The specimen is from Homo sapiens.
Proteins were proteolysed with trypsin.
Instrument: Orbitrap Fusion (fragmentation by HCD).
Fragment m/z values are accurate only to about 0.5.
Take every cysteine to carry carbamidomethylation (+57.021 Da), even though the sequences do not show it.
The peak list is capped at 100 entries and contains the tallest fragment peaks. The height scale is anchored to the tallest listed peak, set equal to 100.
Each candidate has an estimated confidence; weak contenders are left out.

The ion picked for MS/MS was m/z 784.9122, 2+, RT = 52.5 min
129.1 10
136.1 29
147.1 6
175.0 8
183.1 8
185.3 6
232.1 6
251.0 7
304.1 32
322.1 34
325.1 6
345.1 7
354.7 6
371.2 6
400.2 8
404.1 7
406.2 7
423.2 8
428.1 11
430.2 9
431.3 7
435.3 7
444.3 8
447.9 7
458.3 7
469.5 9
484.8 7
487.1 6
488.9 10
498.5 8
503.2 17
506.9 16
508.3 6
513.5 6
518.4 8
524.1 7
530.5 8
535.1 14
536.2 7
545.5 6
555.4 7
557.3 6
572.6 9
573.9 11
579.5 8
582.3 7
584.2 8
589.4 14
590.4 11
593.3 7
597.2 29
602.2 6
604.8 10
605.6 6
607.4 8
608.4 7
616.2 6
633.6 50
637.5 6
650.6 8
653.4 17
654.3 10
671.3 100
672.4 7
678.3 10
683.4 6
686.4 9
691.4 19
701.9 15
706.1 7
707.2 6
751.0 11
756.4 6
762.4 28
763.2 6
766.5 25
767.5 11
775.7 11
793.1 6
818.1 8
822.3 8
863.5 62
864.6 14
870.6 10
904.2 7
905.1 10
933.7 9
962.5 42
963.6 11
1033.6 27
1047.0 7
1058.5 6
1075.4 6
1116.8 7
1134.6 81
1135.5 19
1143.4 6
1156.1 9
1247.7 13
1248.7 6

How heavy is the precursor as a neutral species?
1567.810 Da, calculated as (m/z − 1.00728) × 2.

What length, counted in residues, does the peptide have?
Number of residues: 15.

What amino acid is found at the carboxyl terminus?
That is lysine (K).

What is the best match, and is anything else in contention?
GTYITAVTATSNEIK
Assignment confidence: almost certain

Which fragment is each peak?
147.1 is y1, 503.2 is y4, 691.4 is y6, 762.4 is y7, 863.5 is y8, 962.5 is y9, 1033.6 is y10, 1134.6 is y11, 1247.7 is y12, 756.4 is y14++, 322.1 is b3, 435.3 is b4, 607.4 is b6, 129.1 is y1-H2O, 371.2 is y3-H2O, 304.1 is b3-H2O, 589.4 is b6-H2O, 136.1 is immonium Y, 864.6 is y8 isotope, 963.6 is y9 isotope, 1135.5 is y11 isotope, 1248.7 is y12 isotope

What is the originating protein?
Avidin (AVD, P02701, Gallus gallus), residues 55 to 69.

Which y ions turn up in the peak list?
y1, y4, y6, y7, y8, y9, y10, y11, y12 and y14.

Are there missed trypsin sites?
None were missed.